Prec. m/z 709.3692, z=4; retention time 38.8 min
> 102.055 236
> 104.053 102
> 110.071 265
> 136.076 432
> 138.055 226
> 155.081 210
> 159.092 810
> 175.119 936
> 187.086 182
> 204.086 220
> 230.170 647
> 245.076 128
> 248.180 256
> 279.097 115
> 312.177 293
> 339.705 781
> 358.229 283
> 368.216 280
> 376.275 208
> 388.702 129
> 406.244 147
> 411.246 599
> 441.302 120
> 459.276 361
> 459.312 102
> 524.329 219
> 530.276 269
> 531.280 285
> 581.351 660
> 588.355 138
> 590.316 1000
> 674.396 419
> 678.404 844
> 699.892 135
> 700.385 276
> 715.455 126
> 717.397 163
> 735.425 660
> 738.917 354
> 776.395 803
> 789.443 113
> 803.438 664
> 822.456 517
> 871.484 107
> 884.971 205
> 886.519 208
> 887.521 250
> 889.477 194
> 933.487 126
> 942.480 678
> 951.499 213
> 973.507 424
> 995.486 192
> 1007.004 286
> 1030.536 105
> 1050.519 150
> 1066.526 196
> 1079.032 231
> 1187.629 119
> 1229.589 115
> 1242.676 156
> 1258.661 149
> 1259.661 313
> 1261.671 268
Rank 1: (tmt)-QTMWITK(tmt)EEYDESGPGIVHR
Confidence: 0.99
Chemical formula: C120[13C]8H198N30[15N]2O38S
Theoretical neutral mass: 2833.4475 Da
Precursor error: +0.1 ppm
From protein: Skeletal muscle actin 1 (ActSK1, A0A0B5J9E4)
Protein positions: 354-373
Termini: one end was not made by the enzyme
Peaks accounted for:
> 102.055 236 immonium E
> 104.053 102 immonium M
> 110.071 265 immonium H
> 136.076 432 immonium Y
> 138.055 226 unassigned
> 155.081 210 int(GP)
> 159.092 810 immonium W
> 175.119 936 y1
> 187.086 182 unassigned
> 204.086 220 unassigned
> 230.170 647 whole tag
> 245.076 128 int(DE)
> 248.180 256 unassigned
> 279.097 115 int(YD)
> 312.177 293 y2
> 339.705 781 y6++
> 358.229 283 b1
> 368.216 280 y7++
> 376.275 208 unassigned
> 388.702 129 unassigned
> 406.244 147 unassigned
> 411.246 599 y3
> 441.302 120 int(TK(tmt)-H2O)
> 459.276 361 b2
> 459.312 102 int(TK(tmt))
> 524.329 219 y4
> 530.276 269 unassigned
> 531.280 285 unassigned
> 581.351 660 y5
> 588.355 138 int(TK(tmt)E)
> 590.316 1000 b3
> 674.396 419 b7++
> 678.404 844 y6
> 699.892 135 unassigned
> 700.385 276 unassigned
> 715.455 126 unassigned
> 717.397 163 int(TK(tmt)EE)
> 735.425 660 y7
> 738.917 354 b8++
> 776.395 803 b4
> 789.443 113 unassigned
> 803.438 664 b9++
> 822.456 517 y8
> 871.484 107 unassigned
> 884.971 205 b10++
> 886.519 208 unassigned
> 887.521 250 unassigned
> 889.477 194 b5
> 933.487 126 y9-H2O
> 942.480 678 b11++
> 951.499 213 y9
> 973.507 424 unassigned
> 995.486 192 unassigned
> 1007.004 286 b12++
> 1030.536 105 unassigned
> 1050.519 150 b13++
> 1066.526 196 y10
> 1079.032 231 b14++
> 1187.629 119 unassigned
> 1229.589 115 y11
> 1242.676 156 unassigned
> 1258.661 149 unassigned
> 1259.661 313 unassigned
> 1261.671 268 unassigned

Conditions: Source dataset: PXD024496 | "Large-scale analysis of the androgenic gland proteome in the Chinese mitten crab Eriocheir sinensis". The biological source of the sample is Eriocheir sinensis. Androgenic glands ground in liquid nitrogen, sonicated in lysis buffer, proteins digested; peptides likely fractionated and analysed by LC-MS/MS on a Q Exactive HF. The proteins had been digested by trypsin. Instrument: Q Exactive HF; fragmentation: HCD.